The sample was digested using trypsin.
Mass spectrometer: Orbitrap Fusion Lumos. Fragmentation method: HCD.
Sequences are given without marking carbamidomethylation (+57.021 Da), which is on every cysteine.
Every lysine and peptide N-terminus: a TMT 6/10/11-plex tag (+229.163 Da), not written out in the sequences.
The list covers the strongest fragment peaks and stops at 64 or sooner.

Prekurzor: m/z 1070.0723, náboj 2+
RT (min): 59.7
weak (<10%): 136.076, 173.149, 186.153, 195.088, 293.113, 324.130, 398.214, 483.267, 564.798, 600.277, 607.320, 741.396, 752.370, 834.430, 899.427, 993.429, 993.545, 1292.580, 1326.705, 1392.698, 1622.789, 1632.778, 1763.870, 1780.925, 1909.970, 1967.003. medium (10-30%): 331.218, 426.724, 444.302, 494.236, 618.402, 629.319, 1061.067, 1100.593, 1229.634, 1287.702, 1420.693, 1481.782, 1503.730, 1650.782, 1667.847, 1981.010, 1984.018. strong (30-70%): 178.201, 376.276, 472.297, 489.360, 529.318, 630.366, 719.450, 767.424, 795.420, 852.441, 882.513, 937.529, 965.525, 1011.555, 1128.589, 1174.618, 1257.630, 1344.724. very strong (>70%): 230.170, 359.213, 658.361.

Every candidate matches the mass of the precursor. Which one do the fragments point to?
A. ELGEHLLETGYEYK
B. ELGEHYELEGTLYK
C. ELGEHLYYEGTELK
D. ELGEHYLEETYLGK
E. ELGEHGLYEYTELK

It's E: ELGEHGLYEYTELK. How many b and y ions does each candidate match? 13 for A, 13 for B, 18 for C, 13 for D and 29 for E.

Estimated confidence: 99%
Ion assignments: imm Y (136.076), int. HG (195.088), intact tag (230.170), int. YE (293.113), int. GEH (324.130), a1 (331.218), b1 (359.213), y1 (376.276), a2 (444.302), b2 (472.297), b7 2+ (483.267), y2 (489.360), b3 (529.318), b8 2+ (564.798), y3 (618.402), b9 2+ (629.319), a4 (630.366), b4 (658.361), y4 (719.450), y10 2+ (741.396), b11-H2O 2+ (752.370), a5 (767.424), b5 (795.420), y12 2+ (834.430), b6 (852.441), y5 (882.513), a7 (937.529), b7 (965.525), y6-H2O (993.545), y6 (1011.555), prec-H2O 2+ (1061.067), a8 (1100.593), b8 (1128.589), y7 (1174.618), a9 (1229.634), b9 (1257.630), y8 (1287.702), y9-H2O (1326.705), y9 (1344.724), a10 (1392.698), b10 (1420.693), y10 (1481.782), b11-H2O (1503.730), a12 (1622.789), b12-H2O (1632.778), b12 (1650.782), y12 (1667.847), b13 (1763.870), y13 (1780.925)